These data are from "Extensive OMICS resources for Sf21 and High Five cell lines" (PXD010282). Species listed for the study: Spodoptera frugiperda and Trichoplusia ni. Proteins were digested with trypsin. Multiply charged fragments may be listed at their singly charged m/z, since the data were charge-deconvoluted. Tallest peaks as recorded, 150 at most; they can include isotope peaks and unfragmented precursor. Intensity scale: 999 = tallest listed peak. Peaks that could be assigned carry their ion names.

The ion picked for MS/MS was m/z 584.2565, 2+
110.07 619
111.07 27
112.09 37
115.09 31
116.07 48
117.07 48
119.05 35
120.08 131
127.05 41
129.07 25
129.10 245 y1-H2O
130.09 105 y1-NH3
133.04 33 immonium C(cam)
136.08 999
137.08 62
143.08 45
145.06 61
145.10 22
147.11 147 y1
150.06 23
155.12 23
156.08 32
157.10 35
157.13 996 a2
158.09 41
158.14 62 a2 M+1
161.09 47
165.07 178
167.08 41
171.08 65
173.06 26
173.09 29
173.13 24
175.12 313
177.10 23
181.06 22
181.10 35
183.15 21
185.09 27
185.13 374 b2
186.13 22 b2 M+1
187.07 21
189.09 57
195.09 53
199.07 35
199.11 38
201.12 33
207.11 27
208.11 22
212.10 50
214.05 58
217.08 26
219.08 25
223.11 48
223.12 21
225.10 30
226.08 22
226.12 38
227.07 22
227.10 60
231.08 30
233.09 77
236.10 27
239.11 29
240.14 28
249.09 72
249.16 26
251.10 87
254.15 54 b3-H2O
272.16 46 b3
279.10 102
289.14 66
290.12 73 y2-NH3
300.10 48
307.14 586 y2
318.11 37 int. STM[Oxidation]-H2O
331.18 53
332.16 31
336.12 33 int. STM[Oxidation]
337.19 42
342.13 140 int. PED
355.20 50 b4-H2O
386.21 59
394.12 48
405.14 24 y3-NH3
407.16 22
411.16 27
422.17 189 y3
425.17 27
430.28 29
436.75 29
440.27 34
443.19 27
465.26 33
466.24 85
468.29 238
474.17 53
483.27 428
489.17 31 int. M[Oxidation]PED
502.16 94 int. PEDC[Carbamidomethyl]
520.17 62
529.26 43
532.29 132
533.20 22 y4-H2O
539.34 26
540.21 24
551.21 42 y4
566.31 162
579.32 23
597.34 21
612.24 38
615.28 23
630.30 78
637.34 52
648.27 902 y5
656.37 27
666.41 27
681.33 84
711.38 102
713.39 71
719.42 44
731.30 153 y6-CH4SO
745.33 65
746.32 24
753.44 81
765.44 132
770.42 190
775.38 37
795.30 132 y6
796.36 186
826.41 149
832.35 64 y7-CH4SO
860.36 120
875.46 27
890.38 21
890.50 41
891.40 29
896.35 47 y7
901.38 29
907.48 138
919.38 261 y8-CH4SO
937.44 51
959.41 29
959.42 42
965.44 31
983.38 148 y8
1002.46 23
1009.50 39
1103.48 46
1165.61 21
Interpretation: ALSTM[Oxidation]PEDC[Carbamidomethyl]K [secure]
Modified residues: oxidation on M5 and carbamidomethylation on C9
Molecular formula: C46H78N12O19S2
Calculated mass: 1166.4948 Da
Error: +3.2 ppm
Backbone bonds with an ion: 8 of 9
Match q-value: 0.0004
Precursor neutral mass: 1166.498 Da
Order taken from the database: A1-L2